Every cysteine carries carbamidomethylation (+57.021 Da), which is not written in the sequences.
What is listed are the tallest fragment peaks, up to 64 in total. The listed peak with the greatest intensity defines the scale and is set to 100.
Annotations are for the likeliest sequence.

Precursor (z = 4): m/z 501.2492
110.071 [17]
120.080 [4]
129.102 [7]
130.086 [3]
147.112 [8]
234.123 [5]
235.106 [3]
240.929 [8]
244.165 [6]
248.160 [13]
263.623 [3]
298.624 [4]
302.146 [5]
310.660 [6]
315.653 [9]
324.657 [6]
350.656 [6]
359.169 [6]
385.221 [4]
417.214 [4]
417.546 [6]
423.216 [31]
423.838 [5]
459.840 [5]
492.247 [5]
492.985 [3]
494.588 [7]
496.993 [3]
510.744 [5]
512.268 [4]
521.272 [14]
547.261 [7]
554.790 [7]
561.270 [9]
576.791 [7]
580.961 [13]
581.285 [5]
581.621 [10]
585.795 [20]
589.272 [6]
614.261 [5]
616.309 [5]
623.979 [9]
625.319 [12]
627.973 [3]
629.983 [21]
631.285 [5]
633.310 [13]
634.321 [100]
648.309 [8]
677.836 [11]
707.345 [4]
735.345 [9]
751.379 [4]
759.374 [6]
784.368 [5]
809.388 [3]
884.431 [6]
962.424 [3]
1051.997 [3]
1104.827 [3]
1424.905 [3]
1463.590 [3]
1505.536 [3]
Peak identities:
634.321: y11²⁺
423.216: y11³⁺
629.983: y16³⁺
585.795: y10²⁺
110.071: imm. H
521.272: y9²⁺
248.160: y2
580.961: y15³⁺
625.319: y11-H2O²⁺
677.836: y12²⁺
315.653: b5-H2O²⁺
735.345: b6
147.112: y1
648.309: b5
576.791: y10-H2O²⁺
547.261: b4
129.102: y1-H2O
359.169: b6-H2O²⁺
324.657: b5²⁺
631.285: b5-NH3
784.368: y14-NH3²⁺
234.123: y6³⁺
120.080: imm. F
707.345: a6
385.221: y3
512.268: y9-H2O²⁺
130.086: y1-NH3
496.993: p-NH3⁴⁺
809.388: b14²⁺
Proposed sequence: NFRETSPEQRGSEVHTK
Confidence in the match: 0.99
Mods: none | Molecular formula: C83H132N28O30 | Precursor mass error: +0.6 ppm | Explained intensity: 66% | Protein: Desmin (DES, P17661)

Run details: The sample was sourced from Homo sapiens. Fragmentation was carried out by HCD.